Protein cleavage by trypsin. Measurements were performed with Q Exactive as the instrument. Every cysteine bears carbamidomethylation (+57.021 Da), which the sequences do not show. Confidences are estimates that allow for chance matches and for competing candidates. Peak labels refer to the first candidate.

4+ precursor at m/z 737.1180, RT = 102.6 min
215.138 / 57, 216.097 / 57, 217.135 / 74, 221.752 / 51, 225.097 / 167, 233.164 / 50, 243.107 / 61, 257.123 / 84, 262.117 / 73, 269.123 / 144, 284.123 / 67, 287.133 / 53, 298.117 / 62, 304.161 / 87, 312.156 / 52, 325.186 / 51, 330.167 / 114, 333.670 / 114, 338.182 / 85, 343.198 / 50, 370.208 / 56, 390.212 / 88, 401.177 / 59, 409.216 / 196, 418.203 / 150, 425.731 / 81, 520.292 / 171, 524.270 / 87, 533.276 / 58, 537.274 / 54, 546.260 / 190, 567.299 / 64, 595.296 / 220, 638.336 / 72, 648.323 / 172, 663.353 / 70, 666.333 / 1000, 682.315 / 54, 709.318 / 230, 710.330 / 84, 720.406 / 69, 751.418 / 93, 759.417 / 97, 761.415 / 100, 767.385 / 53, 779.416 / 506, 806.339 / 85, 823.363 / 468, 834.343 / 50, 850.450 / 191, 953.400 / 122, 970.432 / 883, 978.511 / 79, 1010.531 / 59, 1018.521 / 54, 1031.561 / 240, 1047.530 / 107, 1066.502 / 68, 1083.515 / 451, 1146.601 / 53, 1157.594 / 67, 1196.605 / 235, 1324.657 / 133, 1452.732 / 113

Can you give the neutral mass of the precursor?
Take the m/z, subtract 1.00728, multiply what remains by 4, and you get 2944.443 Da.

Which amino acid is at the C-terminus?
Arginine (R).

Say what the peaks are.
304.161 = y2 +ER, 418.203 = y3 +N, 546.260 = y4 +Q, 709.318 = y5 +Y, 823.363 = y6 +N, 970.432 = y7 +F, 1083.515 = y8 +L, 1196.605 = y9 +L, 1324.657 = y10 +Q, 1452.732 = y12 +GA, 225.097 = b2 +HS, 338.182 = b3 +I, 409.216 = b4 +A, 595.296 = b5 +W, 666.333 = b6 +A, 333.670 = b6^2, 779.416 = b7 +I, 390.212 = b7^2, 850.450 = b8 +A, 425.731 = b8^2, 978.511 = b9 +Q, 533.276 = b10^2 +S, 287.133 = y2-17, 401.177 = y3-17, 806.339 = y6-17, 953.400 = y7-17, 1066.502 = y8-17, 648.323 = b6-18, 761.415 = b7-18, 1047.530 = b10-18, 524.270 = b10-18^2, 1146.601 = b11-18, 567.299 = a5, 638.336 = a6, 751.418 = a7, 216.097 = int(QS), 243.107 = int(NQ), 257.123 = int(QGA), 262.117 = int(FN), 370.208 = int(GAQL)

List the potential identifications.
HSIAWAIAQSVSNQGAQLLFNYQNER
How sure: 99%
Lower-ranked matches: none in contention

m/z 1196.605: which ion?
m/z: 1196.605 | Ion: y9 | Description: the last 9 residues (LLFNYQNER), charge 1+

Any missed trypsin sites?
The peptide contains none.

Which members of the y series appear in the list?
y2, y3, y4, y5, y6, y7, y8, y9, y10 and y12.

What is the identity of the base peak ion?
The peak at m/z 666.333 comes from b6, that is, the first 6 residues (HSIAWA), charge 1+.